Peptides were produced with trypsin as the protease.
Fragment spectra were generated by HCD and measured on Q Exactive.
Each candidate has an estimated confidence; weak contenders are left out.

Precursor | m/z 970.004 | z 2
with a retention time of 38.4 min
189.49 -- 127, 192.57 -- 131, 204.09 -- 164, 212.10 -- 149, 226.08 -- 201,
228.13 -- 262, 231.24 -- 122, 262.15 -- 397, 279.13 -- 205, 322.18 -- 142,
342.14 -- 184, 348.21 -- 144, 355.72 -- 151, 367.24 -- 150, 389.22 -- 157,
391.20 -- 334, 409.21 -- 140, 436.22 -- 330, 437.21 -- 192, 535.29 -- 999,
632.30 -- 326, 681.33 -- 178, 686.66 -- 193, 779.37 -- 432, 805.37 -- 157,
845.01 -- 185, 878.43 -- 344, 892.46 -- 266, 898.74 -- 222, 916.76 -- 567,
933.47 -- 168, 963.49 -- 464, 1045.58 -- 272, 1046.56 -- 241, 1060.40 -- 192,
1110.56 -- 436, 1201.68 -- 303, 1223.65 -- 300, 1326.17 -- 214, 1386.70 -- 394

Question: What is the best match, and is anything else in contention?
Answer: EPLNVYLFALFNENQK (0.99)

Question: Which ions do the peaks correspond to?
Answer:
| m/z | ion |
|---|---|
| 535.29 | b(5)-H2O |
| 963.49 | y(8) |
| 1110.56 | y(9) |
| 779.37 | y(6) |
| 1386.70 | y(11) |
| 436.22 | b(4)-H2O |
| 632.30 | y(5) |
| 1223.65 | y(10) |
| 892.46 | y(7) |
| 228.13 | LN internal |
| 389.22 | y(3) |
| 322.18 | b(3)-H2O |